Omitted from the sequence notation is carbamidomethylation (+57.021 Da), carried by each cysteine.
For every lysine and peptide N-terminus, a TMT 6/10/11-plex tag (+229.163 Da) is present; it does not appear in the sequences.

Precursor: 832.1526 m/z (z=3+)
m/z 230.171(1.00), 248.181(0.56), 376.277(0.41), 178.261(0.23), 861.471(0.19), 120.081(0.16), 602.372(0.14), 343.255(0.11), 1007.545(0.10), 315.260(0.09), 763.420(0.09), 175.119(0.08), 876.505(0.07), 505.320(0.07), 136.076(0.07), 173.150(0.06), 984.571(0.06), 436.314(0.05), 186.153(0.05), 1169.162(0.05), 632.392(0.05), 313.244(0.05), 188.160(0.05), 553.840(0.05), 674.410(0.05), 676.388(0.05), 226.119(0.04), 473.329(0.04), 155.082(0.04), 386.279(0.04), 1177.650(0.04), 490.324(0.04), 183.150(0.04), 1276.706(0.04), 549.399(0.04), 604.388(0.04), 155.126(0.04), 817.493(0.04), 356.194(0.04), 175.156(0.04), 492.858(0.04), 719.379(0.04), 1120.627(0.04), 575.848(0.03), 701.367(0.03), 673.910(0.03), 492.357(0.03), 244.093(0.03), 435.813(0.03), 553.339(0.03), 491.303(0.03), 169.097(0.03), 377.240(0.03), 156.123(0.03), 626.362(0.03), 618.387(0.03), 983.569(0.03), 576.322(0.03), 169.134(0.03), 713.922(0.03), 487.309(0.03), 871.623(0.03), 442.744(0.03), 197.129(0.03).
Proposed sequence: IFGESIMIGVKPCIDK
Assignment confidence: 99%
Alternatives: nothing close
Molecular formula: C105[13C]12H195N22[15N]3O29S2; Theoretical neutral mass: 2493.4308 Da; Mass error: +2.1 ppm; Cleavages seen: 12 of 15; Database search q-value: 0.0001
Peak identities: imm(F) = 120.08 | whole tag = 230.17 | a1 = 315.26 | b1 = 343.26 | y1 = 376.28 | b2 = 490.32 | y2 = 491.30 | y3 = 604.39 | b4 = 676.39 | b5 = 763.42 | b11^2+ = 817.49 | y5 = 861.47 | b6 = 876.51 | b7 = 1007.55 | b8 = 1120.63 | b9 = 1177.65

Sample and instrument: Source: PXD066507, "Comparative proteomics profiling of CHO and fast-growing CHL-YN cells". Organism(s): Cricetulus griseus. Enzyme: trypsin. These are HCD spectra acquired on Orbitrap Fusion Lumos.